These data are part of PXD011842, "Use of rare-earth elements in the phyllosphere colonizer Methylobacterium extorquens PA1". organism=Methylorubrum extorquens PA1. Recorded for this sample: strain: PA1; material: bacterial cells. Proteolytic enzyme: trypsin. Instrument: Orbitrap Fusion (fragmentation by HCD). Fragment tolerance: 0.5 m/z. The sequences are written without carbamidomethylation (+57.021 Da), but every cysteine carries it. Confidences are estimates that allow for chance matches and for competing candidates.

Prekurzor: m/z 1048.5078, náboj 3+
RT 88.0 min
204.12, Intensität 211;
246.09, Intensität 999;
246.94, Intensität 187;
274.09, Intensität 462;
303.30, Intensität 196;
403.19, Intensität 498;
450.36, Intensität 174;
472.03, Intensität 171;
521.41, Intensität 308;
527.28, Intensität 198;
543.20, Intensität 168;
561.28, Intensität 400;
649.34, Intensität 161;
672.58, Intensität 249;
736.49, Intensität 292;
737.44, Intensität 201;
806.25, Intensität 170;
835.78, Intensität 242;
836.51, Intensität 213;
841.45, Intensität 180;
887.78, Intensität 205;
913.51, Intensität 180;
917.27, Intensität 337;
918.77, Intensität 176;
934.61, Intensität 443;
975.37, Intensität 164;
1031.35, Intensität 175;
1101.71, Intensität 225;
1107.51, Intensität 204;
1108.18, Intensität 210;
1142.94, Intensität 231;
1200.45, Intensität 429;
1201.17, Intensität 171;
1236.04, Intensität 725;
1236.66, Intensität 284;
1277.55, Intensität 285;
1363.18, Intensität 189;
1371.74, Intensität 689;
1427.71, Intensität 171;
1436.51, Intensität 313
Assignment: CLESAIANAENNHDLDVDDLVVSQAFVGK
Confidence: 99%
Monoisotopic mass: 3142.4877 Da
Cleavages seen: 15 of 28
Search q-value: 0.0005
Order taken from the database: C1-L2, S4-A5, E10-V17, D18-L20, G28-K29
Explained peaks: 204.12 y_2, 246.09 a_2, 274.09 b_2, 303.30 y_3, 403.19 b_3, 450.36 y_4, 521.41 y_5, 543.20 b_5-H2O, 561.28 b_5, 649.34 y_6, 736.49 y_7, 841.45 b_8-H2O, 913.51 b_9-NH3, 934.61 y_9, 1107.51 y_20++, 1142.94 y_21++, 1200.45 y_22++, 1236.04 y_23++, 1277.55 y_12